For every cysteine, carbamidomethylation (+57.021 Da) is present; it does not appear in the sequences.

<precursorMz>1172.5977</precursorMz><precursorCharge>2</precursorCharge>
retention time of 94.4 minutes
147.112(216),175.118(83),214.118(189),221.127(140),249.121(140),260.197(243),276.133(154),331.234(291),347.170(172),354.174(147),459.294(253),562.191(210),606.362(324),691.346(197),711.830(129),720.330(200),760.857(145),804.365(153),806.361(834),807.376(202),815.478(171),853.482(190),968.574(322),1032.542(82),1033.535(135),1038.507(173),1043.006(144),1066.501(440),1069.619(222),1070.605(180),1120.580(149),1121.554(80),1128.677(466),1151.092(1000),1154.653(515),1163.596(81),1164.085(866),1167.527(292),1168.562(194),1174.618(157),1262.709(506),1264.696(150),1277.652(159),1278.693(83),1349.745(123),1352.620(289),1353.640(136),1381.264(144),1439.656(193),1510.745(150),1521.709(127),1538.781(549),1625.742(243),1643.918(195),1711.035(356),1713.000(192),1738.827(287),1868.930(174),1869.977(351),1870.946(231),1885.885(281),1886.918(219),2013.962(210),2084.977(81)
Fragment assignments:
y1 147.112
b2 214.118
y2 260.197
y3 331.234
int(FQA) 347.170
b4-H2O 354.174
y4 459.294
y5 606.362
b6 691.346
b13-NH3++ 711.830
b13++ 720.330
b14-H2O++ 760.857
b15-H2O++ 804.365
b19++ 1043.006
b9 1066.501
parent-H2O++ 1163.596
parent-NH3++ 1164.085
b10 1167.527
y12 1278.693
b12 1352.620
b13 1439.656
b14-NH3 1521.709
b15 1625.742
b16 1738.827
b17 1885.885
b18 2013.962
b19 2084.977
Best hit: [Carbamyl]-AVTGYRDPYTGQSVSLFQALK
Confidence: 99%
Mass error: -2.2 ppm | Matched intensity: 40% | From protein: Plectin (PLEC, Q15149) | Protein positions: 3238-3258

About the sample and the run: Material from Homo sapiens was analysed. The sample: strain: NB4; material: cells; medium: RPMI-1640; method: label-free nanoLC-MS/MS, Q Exactive, Top10 HCD. The peptides result from digestion with trypsin. Frag. method: HCD.